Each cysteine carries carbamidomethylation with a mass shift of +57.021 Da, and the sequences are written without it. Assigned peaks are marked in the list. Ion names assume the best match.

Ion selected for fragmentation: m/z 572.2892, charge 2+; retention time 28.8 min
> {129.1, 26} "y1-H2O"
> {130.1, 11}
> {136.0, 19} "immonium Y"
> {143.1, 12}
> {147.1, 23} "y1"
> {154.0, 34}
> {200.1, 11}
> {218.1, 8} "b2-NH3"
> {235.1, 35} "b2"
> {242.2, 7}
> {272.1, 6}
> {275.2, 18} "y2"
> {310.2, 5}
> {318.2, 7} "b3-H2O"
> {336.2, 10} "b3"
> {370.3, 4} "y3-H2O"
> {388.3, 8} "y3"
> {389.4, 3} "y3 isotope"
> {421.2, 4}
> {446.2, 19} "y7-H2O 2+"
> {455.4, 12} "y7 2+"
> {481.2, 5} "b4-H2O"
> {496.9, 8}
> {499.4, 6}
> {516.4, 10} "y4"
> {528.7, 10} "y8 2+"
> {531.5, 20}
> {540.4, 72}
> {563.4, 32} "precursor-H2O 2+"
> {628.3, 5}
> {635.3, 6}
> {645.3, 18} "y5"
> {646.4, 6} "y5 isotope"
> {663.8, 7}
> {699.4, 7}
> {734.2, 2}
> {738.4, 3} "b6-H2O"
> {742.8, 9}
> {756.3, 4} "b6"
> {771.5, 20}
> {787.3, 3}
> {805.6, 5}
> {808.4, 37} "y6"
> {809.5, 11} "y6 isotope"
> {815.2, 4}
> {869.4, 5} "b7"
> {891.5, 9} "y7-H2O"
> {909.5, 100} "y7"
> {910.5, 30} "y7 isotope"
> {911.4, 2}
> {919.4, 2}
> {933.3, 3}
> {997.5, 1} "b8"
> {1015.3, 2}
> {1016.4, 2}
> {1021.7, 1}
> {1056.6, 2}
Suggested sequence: SM[Oxidation]TYEQLKK - firm
Theoretical neutral mass: 1142.5642 Da
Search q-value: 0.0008
Neutral mass: 1142.564 Da
Residues whose order the peaks leave open: none

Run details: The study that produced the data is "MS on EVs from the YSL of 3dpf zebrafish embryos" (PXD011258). Organism: Danio rerio. Sample conditions: material: extracellular vesicles. Cleavage enzyme: trypsin. Measured on LTQ Orbitrap (HCD). Fragment masses are of low resolution, good to about 0.5 m/z.